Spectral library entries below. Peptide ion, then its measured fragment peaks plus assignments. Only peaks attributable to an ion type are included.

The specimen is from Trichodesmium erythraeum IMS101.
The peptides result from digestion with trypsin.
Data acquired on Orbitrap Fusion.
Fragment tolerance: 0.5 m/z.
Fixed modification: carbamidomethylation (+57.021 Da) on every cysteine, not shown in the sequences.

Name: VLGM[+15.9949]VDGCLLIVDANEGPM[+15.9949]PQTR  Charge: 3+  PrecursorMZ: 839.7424
185.1 (139) = a2
270.1 (132) = b3
276.1 (222) = y2
417.2 (165) = b4
501.3 (999) = y4
502.3 (362) = y4 isotope
745.4 (433) = y6
746.4 (181) = y6 isotope
802.3 (667) = y7
848.3 (322) = b8
961.4 (266) = b9
962.4 (176) = b9 isotope
1045.4 (209) = y9
1074.5 (359) = b10
1075.4 (269) = b10 isotope
1116.4 (161) = y10
1231.5 (279) = y11
Match confidence: 99%

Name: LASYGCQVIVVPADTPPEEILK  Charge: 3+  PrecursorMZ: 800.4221
147.1 (86) = y1
185.1 (121) = b2
413.2 (108) = y7^2+
596.3 (85) = b11^2+ or y11-H2O^2+
605.3 (155) = y11^2+
728.4 (169) = y6
729.4 (83) = y6 isotope
780.3 (158) = b7
808.4 (123) = y7-NH3
825.4 (999) = y7
826.5 (518) = y7 isotope
861.3 (160) = b8-H2O
879.3 (438) = b8
880.4 (192) = b8 isotope
926.5 (183) = y8
927.5 (136) = y8 isotope
992.5 (228) = b9
993.4 (108) = b9 isotope
1041.5 (336) = y9
1042.5 (116) = y9 isotope
1091.5 (85) = b10
1112.5 (282) = y10
1113.5 (83) = y10 isotope
1209.6 (742) = y11
1210.6 (365) = y11 isotope
Match confidence: 99%

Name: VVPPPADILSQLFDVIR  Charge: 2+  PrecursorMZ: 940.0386
171.1 (119) = a2
288.0 (100) = y2
485.2 (99) = y4-NH3
649.3 (84) = y5
658.4 (79) = b7-H2O
743.8 (102) = y13^2+
762.4 (270) = y6
772.3 (79) = b8-NH3
792.4 (999) = y14^2+
841.4 (391) = y15^2+
890.5 (92) = y7
977.4 (235) = y8
1203.6 (148) = y10
1204.7 (111) = y10 isotope
1318.8 (152) = y11
1389.7 (205) = y12
1390.7 (111) = y12 isotope
1486.8 (396) = y13
Match confidence: 99%

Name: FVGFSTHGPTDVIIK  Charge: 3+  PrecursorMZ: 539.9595
147.1 (268) = y1
187.1 (79) = y3^2+
219.2 (999) = a2
242.2 (70) = y2-H2O
247.1 (131) = b2
260.2 (276) = y2
373.3 (73) = y3
451.2 (75) = b4
584.3 (172) = y11^2+
587.3 (135) = y5
614.2 (72) = b12-H2O^2+
623.3 (78) = b12^2+
677.4 (94) = y13-H2O^2+
686.8 (319) = y13^2+
736.4 (97) = b14^2+ or y14^2+
785.4 (165) = y7
786.4 (97) = y7 isotope
842.5 (293) = y8
979.5 (79) = y9
Match confidence: 99%

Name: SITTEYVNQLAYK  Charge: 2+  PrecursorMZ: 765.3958
129.0 (269) = y1-H2O
136.1 (337) = Imm-Y
173.1 (999) = a2
201.0 (434) = b2
302.1 (359) = b3
310.2 (305) = y2
622.3 (218) = y5
736.3 (402) = y6
835.4 (329) = y7
908.4 (240) = b8
998.5 (374) = y8
1127.5 (187) = y9
1228.5 (315) = y10
Match confidence: 99%

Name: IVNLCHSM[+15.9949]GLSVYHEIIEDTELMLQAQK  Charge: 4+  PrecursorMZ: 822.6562
136.1 (206) = Imm-Y
147.0 (164) = y1
185.1 (511) = a2
213.1 (366) = b2
258.1 (218) = y2-NH3
299.2 (170) = a3
327.2 (270) = b3
346.2 (620) = y3
440.2 (202) = b4
456.2 (218) = y4-H2O
457.2 (260) = y4-NH3
474.2 (326) = y4
587.3 (850) = y5
588.3 (347) = y5 isotope
718.4 (999) = y6
719.4 (375) = y6 isotope
737.4 (210) = b6
773.4 (249) = y20^3+
814.3 (333) = b14^2+
831.4 (673) = y7
832.4 (355) = y7 isotope
870.3 (170) = b15-NH3^2+ or b15-H2O^2+
879.3 (557) = b15^2+
935.4 (367) = b16^2+
960.5 (233) = y8
992.5 (285) = b17^2+
1057.0 (330) = b18^2+
1114.4 (450) = b19^2+
1123.5 (216) = b10-H2O
1229.5 (354) = b21^2+
Match confidence: 99%